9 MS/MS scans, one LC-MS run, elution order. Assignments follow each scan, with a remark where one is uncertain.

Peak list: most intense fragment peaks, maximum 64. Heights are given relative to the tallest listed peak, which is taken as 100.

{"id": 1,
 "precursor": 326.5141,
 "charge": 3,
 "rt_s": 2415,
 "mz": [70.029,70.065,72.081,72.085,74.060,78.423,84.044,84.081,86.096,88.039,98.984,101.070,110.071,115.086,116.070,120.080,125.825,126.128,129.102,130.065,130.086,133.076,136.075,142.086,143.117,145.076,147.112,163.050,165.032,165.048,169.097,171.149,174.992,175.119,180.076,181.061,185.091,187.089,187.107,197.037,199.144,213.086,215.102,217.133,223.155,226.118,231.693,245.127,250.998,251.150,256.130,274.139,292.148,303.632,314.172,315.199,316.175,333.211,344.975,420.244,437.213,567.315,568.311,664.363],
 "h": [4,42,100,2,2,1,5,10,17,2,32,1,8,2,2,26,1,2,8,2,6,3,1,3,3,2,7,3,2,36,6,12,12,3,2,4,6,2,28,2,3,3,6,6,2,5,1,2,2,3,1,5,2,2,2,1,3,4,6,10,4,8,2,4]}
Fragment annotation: 147.112 y1 +K; 74.060 y1++; 333.211 y2 +K[Carboxymethyl]; 420.244 y3 +S; 567.315 y4 +F; 664.363 y5 +P; 199.144 b2 +VV; 314.172 b3 +D; 129.102 y1-H2O; 130.086 y1-NH3; 171.149 a2; 185.091 internal DP-CO; 187.107 internal VD-CO; 213.086 internal DP; 215.102 internal VD; 217.133 internal PF-CO; 245.127 internal PF; 256.130 internal SK[Carboxymethyl]-H2O; 274.139 internal SK[Carboxymethyl]; 70.065 Imm-P; 72.081 Imm-V; 84.081 Imm-K-NH3; 88.039 Imm-D; 120.080 Imm-F
Possible sequences:
  VVDPFSK[Carboxymethyl]K 75%
Precursor neutral mass: 976.520 Da

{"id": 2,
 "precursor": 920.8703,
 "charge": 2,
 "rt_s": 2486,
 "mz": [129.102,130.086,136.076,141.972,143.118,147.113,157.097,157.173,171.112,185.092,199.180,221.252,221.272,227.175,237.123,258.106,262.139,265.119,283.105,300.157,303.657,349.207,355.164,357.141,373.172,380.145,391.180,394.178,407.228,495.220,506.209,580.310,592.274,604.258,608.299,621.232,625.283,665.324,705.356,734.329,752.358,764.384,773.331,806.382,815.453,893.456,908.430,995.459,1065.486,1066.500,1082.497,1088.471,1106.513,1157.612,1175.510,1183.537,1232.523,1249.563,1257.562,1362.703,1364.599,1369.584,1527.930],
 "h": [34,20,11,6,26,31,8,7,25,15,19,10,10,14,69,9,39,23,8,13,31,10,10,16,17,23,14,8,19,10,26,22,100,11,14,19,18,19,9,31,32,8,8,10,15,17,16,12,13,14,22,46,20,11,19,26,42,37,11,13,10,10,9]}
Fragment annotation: 147.113 y1 +K; 262.139 y2 +D; 391.180 y3 +E; 506.209 y4 +D; 621.232 y5 +D; 1088.471 b9; 129.102 y1-H2O; 130.086 y1-NH3; 373.172 y3-H2O
Possible sequences:
  KEEEEAEDKEDDEDK picked at isotope +3 80%
Precursor neutral mass: 1839.726 Da (M+3 peak)

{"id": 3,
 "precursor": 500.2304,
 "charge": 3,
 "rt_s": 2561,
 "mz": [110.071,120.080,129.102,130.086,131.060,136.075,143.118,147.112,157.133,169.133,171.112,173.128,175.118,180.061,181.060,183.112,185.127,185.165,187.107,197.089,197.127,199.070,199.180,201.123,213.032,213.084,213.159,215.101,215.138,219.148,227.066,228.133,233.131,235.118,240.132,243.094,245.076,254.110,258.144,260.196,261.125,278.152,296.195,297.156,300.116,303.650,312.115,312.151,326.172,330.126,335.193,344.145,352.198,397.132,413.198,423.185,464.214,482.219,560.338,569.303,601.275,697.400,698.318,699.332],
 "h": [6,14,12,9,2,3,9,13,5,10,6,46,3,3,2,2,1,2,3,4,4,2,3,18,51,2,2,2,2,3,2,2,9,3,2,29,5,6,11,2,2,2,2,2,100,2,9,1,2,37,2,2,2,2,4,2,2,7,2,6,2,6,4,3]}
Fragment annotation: -
Possible sequences: no confident match
Precursor neutral mass: 1497.669 Da

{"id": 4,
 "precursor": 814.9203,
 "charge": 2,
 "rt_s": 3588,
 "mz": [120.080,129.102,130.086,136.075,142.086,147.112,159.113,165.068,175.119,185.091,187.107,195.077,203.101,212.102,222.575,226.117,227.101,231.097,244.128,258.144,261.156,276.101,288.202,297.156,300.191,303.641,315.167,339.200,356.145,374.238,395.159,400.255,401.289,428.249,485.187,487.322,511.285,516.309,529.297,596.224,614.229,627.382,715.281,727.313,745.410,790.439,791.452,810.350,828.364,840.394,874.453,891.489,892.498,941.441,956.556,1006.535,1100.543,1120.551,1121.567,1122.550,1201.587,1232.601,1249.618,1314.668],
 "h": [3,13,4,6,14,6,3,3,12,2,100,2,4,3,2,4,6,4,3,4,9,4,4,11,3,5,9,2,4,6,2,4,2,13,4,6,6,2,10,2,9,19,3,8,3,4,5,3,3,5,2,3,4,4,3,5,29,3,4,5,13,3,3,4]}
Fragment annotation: 147.112 y1 +K; 261.156 y2 +N; 374.238 y3 +L; 487.322 y4 +I; 745.410 y6 +EE; 874.453 y7 +E; 1100.543 y9 +PE; 1201.587 y10 +T; 1314.668 y11 +L; 315.167 b3 +GAK[Carboxymethyl]; 428.249 b4 +L; 529.297 b5 +T; 129.102 y1-H2O; 130.086 y1-NH3; 244.128 y2-NH3; 297.156 b3-H2O; 511.285 b5-H2O; 400.255 a4; 356.145 internal PEE; 485.187 internal PEEE; 614.229 internal PEEEE; 727.313 internal PEEEEI
Possible sequences:
  GAK[Carboxymethyl]LTPEEEEILNK 75%
Precursor neutral mass: 1627.826 Da

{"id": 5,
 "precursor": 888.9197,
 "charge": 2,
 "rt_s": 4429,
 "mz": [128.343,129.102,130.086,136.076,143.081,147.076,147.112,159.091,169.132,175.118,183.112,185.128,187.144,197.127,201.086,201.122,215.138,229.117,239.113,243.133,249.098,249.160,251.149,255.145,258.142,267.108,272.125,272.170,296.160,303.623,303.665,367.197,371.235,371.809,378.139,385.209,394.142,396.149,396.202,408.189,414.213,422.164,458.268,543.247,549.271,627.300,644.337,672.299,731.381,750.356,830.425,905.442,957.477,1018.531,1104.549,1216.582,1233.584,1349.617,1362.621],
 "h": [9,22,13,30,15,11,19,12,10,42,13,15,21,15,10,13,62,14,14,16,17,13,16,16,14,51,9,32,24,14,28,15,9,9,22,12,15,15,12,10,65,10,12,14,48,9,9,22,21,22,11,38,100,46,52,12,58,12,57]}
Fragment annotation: 175.118 y1 +R; 272.170 y2 +P; 371.235 y3 +V; 458.268 y4 +S; 731.381 y6 +SW; 957.477 y8 +PE; 1104.549 y9 +F; 1233.584 y10 +E; 1362.621 y11 +E; 750.356 y12++ +H; 414.213 b3 +YLH; 543.247 b4 +E; 672.299 b5 +E; 255.145 y2-NH3; 1216.582 y10-NH3; 396.202 b3-H2O; 249.160 a2; 169.132 internal VP-CO; 197.127 internal VP; 239.113 internal HE-CO; 249.098 internal HE-H2O; 251.149 internal LH; 267.108 internal HE; 378.139 internal HEE-H2O; 396.149 internal HEE; 136.076 Imm-Y; 159.091 Imm-W
Possible sequences:
  YLHEEFPESWSVPR picked at isotope +1 99%
Backbone bonds with an ion: 10 of 13; Source protein: Neugrin (NGRN, Q9NPE2); Precursor neutral mass: 1775.825 Da (M+1 peak)

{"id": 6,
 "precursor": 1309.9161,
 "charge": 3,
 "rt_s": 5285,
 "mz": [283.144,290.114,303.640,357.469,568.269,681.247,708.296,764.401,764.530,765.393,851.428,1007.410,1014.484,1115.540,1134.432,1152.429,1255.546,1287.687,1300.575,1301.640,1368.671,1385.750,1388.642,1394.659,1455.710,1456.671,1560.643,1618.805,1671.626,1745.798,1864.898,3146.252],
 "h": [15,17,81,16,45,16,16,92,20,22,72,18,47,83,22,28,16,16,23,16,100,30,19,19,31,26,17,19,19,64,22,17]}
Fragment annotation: 568.269 y5; 764.401 y7 +PV; 851.428 y8 +S; 1014.484 y9 +Y; 1115.540 y10 +T; 1368.671 y13 +PGV; 1455.710 y14 +S; 1618.805 y15 +Y; 1152.429 b10; 1745.798 y17-NH3; 1134.432 b10-H2O
Possible sequences:
  FTTSC[Carbamidomethyl]M[Oxidation]TGYSPQLQGLSSGGSGSYSPGVTYSPVSGYNK picked at isotope +2 35%
  FTTSC[Carbamidomethyl]M[Oxidation]TGYSPQLQ[Deamidated]GLSSGGSGSYSPGVTYSPVSGYNK picked at isotope +1 15%
  FTTSC[Carbamidomethyl]M[Oxidation]TGYSPQ[Deamidated]LQGLSSGGSGSYSPGVTYSPVSGYNK picked at isotope +1 10%
Precursor neutral mass: 3926.726 Da (M+2 peak)

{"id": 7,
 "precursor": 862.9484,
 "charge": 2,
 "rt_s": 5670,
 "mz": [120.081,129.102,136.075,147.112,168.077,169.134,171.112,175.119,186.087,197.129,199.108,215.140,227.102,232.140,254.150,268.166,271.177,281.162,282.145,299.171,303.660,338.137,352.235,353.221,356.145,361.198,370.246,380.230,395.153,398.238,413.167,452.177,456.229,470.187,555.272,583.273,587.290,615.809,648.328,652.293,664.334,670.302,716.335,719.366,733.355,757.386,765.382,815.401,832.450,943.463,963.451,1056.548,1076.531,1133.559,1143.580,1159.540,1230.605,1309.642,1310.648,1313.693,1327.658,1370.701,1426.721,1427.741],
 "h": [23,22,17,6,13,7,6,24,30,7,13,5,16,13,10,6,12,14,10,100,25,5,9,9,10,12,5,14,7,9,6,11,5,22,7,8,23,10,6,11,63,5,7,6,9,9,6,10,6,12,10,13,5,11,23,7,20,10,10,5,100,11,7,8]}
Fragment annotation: -
Possible sequences: not identified
Precursor neutral mass: 1723.882 Da

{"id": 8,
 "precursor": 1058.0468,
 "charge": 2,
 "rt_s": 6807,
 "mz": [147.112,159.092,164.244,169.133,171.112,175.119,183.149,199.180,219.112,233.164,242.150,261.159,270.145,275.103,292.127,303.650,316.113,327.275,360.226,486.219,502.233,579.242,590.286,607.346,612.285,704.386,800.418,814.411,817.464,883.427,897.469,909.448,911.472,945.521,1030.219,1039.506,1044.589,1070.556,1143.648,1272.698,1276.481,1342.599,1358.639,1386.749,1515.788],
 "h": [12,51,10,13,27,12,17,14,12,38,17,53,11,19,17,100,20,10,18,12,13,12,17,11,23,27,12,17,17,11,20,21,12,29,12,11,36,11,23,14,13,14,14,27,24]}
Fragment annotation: 147.112 y1 +K; 704.386 y5; 817.464 y6 +I; 945.521 y7 +Q; 1044.589 y8 +V; 1143.648 y9 +V; 1272.698 y10 +E; 1386.749 y11 +N; 1515.788 y12 +E; 171.112 b2 +GL; 242.150 b3 +A; 486.219 b5 +ED; 316.113 internal AED; 159.092 Imm-W
Possible sequences:
  GLAEDIENEVVQITWNRK picked at isotope +1 99%
Backbone bonds with an ion: 12 of 17; Source protein: 116 kDa U5 small nuclear ribonucleoprotein component (EFTUD2, Q15029); Precursor neutral mass: 2114.079 Da (M+1 peak)

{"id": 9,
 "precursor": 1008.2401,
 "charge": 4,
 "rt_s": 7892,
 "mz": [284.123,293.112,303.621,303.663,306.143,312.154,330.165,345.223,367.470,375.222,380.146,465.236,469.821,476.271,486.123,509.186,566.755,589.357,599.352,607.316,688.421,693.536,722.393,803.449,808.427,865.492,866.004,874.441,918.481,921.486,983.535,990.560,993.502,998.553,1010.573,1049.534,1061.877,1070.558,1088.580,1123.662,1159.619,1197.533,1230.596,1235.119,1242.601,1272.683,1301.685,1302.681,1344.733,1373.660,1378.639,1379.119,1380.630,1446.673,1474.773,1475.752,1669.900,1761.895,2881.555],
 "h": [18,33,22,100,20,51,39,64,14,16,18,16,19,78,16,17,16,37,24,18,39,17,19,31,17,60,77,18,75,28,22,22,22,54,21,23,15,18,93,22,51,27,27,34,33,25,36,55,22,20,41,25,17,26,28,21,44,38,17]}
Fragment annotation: 375.222 y3 +DLK; 476.271 y4 +T; 589.357 y5 +I; 688.421 y6 +V; 803.449 y7 +D; 918.481 y8 +D; 1088.580 y10 +GL; 1159.619 y11 +A; 1272.683 y12 +I; 1474.773 y14 +SD; 1761.895 y16 +TW; 1235.119 y22++; 330.165 b3 +LSE; 1378.639 b24++; 1070.558 y10-H2O; 312.154 b3-H2O; 380.146 internal SEY; 509.186 internal SEYE
Possible sequences:
  LSEYEMSIAAHLVDPLNM[Oxidation]HVTWSDIAGLDDVITDLK picked at isotope +2 70%
  LSEYEM[Oxidation]SIAAHLVDPLNMHVTWSDIAGLDDVITDLK picked at isotope +2 10%
  LSEYEMSIAAHLVDPLN[Deamidated]M[Oxidation]HVTWSDIAGLDDVITDLK picked at isotope +1 10%
Source protein: Outer mitochondrial transmembrane helix translocase (ATAD1, Q8NBU5); Precursor neutral mass: 4028.931 Da (M+2 peak)

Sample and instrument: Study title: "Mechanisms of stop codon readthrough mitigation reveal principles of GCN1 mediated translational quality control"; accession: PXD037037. The study's record names Caenorhabditis elegans and Homo sapiens. The protease used was trypsin. MS instrument: Q Exactive HF | fragmentation: HCD.